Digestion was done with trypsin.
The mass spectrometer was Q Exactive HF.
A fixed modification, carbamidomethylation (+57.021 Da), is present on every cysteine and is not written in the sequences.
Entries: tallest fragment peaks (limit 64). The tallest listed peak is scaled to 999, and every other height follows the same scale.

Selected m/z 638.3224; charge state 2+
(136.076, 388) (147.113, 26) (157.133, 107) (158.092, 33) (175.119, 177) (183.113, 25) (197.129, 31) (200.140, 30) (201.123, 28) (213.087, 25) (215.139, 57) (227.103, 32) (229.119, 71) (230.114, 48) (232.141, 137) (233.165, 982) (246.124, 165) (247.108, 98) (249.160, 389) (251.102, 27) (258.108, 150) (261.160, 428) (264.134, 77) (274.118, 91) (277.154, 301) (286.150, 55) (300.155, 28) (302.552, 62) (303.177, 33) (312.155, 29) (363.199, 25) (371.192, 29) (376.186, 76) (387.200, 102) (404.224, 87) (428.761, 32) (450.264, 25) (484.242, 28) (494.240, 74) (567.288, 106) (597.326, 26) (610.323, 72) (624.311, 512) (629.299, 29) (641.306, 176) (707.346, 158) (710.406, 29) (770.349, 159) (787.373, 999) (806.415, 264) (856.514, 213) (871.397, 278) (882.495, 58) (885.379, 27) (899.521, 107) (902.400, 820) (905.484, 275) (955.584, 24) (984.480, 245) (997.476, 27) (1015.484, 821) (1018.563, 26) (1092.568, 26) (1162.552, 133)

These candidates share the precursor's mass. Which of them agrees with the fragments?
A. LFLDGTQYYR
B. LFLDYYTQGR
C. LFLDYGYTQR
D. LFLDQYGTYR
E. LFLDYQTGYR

LFLDYGYTQR, candidate C. Ion matches (b and y): 7 for A, 8 for B, 10 for C, 6 for D and 7 for E.

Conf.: 0.99
Peak assignments: immonium Y 136.076, y1-NH3 158.092, y1 175.119, int(LD-CO) 201.123, int(LD) 229.119, int(TQ) 230.114, a2 233.165, b2 261.160, y2-NH3 286.150, y2 303.177, int(FLD) 376.186, y3-NH3 387.200, y3 404.224, y4 567.288, y5 624.311, y6-NH3 770.349, y6 787.373, y7-NH3 885.379, y7 902.400, y8-H2O 997.476, y8 1015.484, y9 1162.552
Apparently also in the isolation window: QYLTEFMSTR/2 at m/z 638.31, with y3 363.199, y4 494.240, y5 641.306, y7 871.397, y8 984.480